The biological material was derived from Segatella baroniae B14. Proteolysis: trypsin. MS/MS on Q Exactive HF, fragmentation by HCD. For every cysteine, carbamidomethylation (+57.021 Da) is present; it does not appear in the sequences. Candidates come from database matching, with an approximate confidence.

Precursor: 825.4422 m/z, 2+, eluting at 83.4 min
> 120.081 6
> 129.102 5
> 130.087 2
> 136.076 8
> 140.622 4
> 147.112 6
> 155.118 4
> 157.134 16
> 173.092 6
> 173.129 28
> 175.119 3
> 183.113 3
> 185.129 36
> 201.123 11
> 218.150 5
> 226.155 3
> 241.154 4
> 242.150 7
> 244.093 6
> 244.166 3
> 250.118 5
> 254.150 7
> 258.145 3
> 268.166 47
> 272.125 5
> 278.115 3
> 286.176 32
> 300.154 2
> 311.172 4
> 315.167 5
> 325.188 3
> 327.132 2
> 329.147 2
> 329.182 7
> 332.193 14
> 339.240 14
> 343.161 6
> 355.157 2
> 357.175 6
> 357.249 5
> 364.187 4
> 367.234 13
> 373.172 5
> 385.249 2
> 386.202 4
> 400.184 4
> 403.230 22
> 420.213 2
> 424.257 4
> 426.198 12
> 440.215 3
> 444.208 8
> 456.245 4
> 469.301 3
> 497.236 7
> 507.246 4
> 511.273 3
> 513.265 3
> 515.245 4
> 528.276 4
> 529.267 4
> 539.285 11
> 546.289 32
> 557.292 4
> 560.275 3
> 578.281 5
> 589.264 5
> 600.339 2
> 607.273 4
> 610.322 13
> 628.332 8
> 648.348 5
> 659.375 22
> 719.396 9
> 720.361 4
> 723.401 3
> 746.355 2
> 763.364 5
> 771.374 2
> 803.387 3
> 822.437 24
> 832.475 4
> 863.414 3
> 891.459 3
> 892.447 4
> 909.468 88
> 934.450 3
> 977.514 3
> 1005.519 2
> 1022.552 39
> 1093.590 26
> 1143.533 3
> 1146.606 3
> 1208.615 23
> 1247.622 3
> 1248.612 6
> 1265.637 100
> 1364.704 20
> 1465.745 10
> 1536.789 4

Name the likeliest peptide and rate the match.
IATVGDAISYIE[+14.0157]ANAK - good

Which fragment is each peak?
129.10,y_1-H2O
130.09,y_1-NH3
136.08,imm. Y
147.11,y_1
157.13,a_2
173.09,int AT
185.13,b_2
201.12,y_2-NH3
218.15,y_2
244.09,int GDA
258.15,int TVG
268.17,b_3-H2O
272.13,int VGD
286.18,b_3
300.15,int DAI
315.17,y_3-NH3
329.15,int E[+14.0157]AN
329.18,int ATVG
332.19,y_3
343.16,int VGDA
357.18,int GDAI
357.25,a_4
364.19,int ISY
367.23,b_4-H2O
373.17,int TVGD
385.25,b_4
386.20,y_4-NH3
400.18,int E[+14.0157]ANA
403.23,y_4
420.21,int YIE[+14.0157]
424.26,b_5-H2O
507.25,int SYIE[+14.0157]
528.28,y_5-H2O
529.27,y_5-NH3
539.29,b_6-H2O
546.29,y_5
557.29,b_6
600.34,a_7
610.32,b_7-H2O
628.33,b_7
659.38,y_6
723.40,b_8-H2O
822.44,y_7
891.46,y_8-H2O
892.45,y_8-NH3
909.47,y_8
1005.52,y_9-NH3
1022.55,y_9
1093.59,y_10
1208.62,y_11
1247.62,y_12-H2O
1248.61,y_12-NH3
1265.64,y_12
1364.70,y_13
1465.75,y_14
1536.79,y_15

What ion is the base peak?
The peak at m/z 1265.637 is the ion y_12, which here means the last 12 residues (GDAISYIEANAK), charge 1+.

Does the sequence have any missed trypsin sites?
The peptide contains none.

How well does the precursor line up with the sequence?
Against the calculated m/z of 825.4409, the error is +1.6 ppm.

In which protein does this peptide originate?
Acyl carrier protein (acpP, D8DXQ0), residues 63 to 78.